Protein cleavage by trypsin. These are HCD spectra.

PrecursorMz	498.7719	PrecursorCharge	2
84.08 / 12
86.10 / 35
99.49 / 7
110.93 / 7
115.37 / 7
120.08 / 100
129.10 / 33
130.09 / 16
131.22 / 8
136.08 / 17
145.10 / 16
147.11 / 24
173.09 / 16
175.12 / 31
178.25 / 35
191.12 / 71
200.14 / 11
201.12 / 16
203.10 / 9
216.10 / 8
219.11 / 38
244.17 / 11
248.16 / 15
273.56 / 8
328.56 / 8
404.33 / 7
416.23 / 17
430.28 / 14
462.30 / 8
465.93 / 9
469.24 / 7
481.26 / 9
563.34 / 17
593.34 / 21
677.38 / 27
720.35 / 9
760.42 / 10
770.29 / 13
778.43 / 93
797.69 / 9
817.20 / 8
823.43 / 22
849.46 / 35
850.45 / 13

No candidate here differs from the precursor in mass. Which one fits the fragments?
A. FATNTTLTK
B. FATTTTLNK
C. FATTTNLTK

Candidate A: FATNTTLTK. Matching the b and y ions to the spectrum gives 8 for A, 5 for B and 6 for C.

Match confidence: confident
Labelled peaks: Imm-K-17 (84.08), Imm-L/I (86.10), Imm-F (120.08), y1-18 (129.10), y1-17 (130.09), internal-AT-28 (145.10), y1 (147.11), internal-AT (173.09), a2 (191.12), internal-TT (203.10), internal-TN (216.10), b2 (219.11), y2 (248.16), y8-18^2+ (416.23), y4 (462.30), y5 (563.34), y6 (677.38), y7-18 (760.42), y7 (778.43), y8 (849.46)